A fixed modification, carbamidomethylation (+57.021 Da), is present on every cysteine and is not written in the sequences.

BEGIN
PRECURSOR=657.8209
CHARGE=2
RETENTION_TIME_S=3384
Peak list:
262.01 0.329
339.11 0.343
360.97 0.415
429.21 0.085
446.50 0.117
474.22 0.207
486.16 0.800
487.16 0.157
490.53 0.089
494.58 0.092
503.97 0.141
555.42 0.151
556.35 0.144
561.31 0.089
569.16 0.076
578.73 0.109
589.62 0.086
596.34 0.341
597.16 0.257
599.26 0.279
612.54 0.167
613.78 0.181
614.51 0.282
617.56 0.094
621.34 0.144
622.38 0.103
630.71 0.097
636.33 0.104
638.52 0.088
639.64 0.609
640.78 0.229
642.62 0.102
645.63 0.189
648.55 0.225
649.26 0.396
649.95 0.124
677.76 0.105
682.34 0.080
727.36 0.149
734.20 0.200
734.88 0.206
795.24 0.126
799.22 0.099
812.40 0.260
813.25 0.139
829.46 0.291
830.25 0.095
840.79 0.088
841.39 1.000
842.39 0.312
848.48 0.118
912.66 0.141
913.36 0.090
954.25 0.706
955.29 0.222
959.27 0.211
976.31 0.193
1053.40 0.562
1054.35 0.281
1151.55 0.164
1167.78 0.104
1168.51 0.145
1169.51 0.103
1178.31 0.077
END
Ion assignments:
262.01 → y2 +DK
599.26 → y5 +IHS
1053.40 → b9
1168.51 → b10 +D
913.36 → y8-NH3
569.16 → b5-H2O
486.16 → y4 or b4
812.40 → b7-NH3 or y7-NH3
829.46 → y7 or b7
1054.35 → b9 iso1
Best match: QQQTTEIHSDK [probable]
Modified residues: none
Cleavages seen: 3 of 10
Source protein: Tubulin polyglutamylase TTLL5 (TTLL5, Q6EMB2)
Species: Homo sapiens
Observed mass: 1313.627 Da
Order not fixed by the main ion series: Q1-E6, I7-S9

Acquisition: The sample was prepared from Homo sapiens. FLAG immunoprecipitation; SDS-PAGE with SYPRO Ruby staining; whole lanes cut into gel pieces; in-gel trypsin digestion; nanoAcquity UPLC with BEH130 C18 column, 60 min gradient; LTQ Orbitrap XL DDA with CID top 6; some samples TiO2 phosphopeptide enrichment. The sample: strain: HEK293; material: cells; genotype: overexpression of FLAG-ANKRD55 isoform 001; extract: total protein extract, FLAG immunoprecipitate; method: nanoLC-MS/MS, LTQ Orbitrap XL, DDA CID. Proteins were digested with trypsin. The fragments were produced by CID. Fragment m/z values are accurate only to about 0.5.